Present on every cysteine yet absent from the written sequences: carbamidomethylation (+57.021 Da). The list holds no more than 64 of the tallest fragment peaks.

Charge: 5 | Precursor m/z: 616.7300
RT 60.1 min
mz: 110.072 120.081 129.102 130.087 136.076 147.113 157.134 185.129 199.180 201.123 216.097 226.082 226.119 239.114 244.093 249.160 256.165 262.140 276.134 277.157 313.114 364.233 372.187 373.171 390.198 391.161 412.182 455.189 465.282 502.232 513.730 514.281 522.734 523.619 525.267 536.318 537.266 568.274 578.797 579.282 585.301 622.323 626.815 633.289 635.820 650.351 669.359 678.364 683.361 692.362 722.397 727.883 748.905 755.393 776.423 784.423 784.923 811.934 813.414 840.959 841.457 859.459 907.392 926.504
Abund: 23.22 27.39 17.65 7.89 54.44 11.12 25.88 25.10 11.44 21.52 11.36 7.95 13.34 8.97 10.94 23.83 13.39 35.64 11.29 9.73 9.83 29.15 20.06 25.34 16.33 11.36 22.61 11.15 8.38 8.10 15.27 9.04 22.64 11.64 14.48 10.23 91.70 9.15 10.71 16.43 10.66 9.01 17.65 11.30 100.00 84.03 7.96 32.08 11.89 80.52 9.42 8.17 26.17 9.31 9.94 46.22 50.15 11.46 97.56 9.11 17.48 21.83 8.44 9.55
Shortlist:
#1 ILHTAWHPSENIIAVAATNNLYIFQDK: 0.90
Precursor mass error: +6.8 ppm | Bonds covered: 13 of 26 | Protein: Serine/threonine-protein phosphatase 2A 55 kDa regulatory subunit B beta isoform (PPP2R2B, Q00005) | Protein's organism: Homo sapiens | Observed mass: 3078.614 Da | Residues whose order the peaks leave open: I1-H3, P8-I12, I13-N20
Fragment annotation: 110.072 imm(H), 120.081 imm(F), 129.102 y1-H2O, 130.087 y1-NH3, 136.076 imm(Y), 147.113 y1, 157.134 internal IA-CO, 185.129 internal IA, 199.180 a2, 216.097 internal TN, 226.082 internal EN-H2O, 239.114 internal HT, 244.093 internal EN, 249.160 internal LY-CO, 262.140 y2, 276.134 internal FQ, 277.157 internal LY, 364.233 b3, 372.187 y3-H2O, 373.171 y3-NH3, 390.198 y3, 391.161 internal FQD, 465.282 b4, 536.318 b5, 537.266 y4, 650.351 y5, 722.397 b6, 813.414 y6, 840.959 y15^2, 841.457 y15^2+i, 859.459 b7, 926.504 y7

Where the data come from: The origin of the sample is Homo sapiens. Protein digestion was performed with trypsin. Dissociation method: HCD.